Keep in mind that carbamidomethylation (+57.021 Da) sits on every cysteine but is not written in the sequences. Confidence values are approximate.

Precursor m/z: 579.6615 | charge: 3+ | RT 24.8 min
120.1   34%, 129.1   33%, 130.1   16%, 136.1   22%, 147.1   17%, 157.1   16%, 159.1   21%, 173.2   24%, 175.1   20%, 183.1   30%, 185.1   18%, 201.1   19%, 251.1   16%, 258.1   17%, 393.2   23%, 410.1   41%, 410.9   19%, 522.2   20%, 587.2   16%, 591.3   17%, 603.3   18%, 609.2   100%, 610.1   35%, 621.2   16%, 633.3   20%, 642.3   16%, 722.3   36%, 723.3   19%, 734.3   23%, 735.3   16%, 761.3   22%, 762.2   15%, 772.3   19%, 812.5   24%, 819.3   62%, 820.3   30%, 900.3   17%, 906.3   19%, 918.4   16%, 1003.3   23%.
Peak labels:
y1 +R: 175.1
y3 +AF: 393.2
y4 +E: 522.2
y5 +S: 609.2
y6 +L: 722.3
y7 +P: 819.3
y7^2+: 410.1
y8 +S: 906.3
y9 +P: 1003.3
b2 +EK: 258.1
b5 +LHL: 621.2
b6 +L: 734.3
b8 +PS: 918.4
y1-H2O: 157.1
b5-H2O: 603.3
F immonium: 120.1
y5 13C: 610.1
y6 13C: 723.3
y7 13C: 820.3
Potential peptides:
#1 EKLHLLPSPLSEAFR 99%
Modifications: none; Precursor error: +0.3 ppm; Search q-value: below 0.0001; Protein match: Integrator complex subunit 9 (IntS9, Q95TS5); Protein's organism: Drosophila melanogaster; Measured neutral mass: 1735.963 Da

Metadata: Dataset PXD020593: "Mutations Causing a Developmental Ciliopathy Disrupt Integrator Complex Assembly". Organisms in this study: Drosophila melanogaster and Homo sapiens. Sample conditions: strain: S2. Protein cleavage by trypsin. Acquired on Orbitrap Fusion. Fragment m/z values are accurate only to about 0.5.